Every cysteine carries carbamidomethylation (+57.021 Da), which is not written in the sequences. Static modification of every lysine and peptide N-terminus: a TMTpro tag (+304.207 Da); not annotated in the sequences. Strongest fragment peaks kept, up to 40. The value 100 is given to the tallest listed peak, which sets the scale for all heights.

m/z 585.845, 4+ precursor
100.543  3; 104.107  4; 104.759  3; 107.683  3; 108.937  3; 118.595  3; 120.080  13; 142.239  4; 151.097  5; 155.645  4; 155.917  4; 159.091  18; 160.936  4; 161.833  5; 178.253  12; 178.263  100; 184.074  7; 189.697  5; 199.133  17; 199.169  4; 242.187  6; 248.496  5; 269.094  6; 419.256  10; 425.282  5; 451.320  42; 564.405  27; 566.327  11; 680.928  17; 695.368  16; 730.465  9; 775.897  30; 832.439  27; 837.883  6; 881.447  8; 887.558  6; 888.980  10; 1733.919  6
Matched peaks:
y1 +K 451.320
y2 +L 564.405
y9++ 680.928
y10++ +V 730.465
b1 +N 419.256
b2 +F 566.327
b3 +E 695.368
b4 +W 881.447
b10++ 775.897
b11++ +L 832.439
b12++ +L 888.980
immonium F 120.080
immonium W 159.091
Candidate peptides:
- NFEWVADRVELLLK, probability 0.99
Chemical formula: C97[13C]14H176N22[15N]4O28
Share of listed intensity explained: 51%
Backbone bonds with an ion: 9 of 13
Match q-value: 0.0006
Organism: Mus musculus
Observed mass: 2339.351 Da
Residues whose order the peaks leave open: A6-E10

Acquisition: The sample analysed here came from Mus musculus. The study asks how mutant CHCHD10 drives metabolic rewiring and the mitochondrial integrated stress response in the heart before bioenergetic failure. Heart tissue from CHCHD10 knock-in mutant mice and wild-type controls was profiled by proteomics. The sample: material: heart. Cleavage enzyme: trypsin. MS instrument: Orbitrap Fusion Lumos | fragmentation: HCD.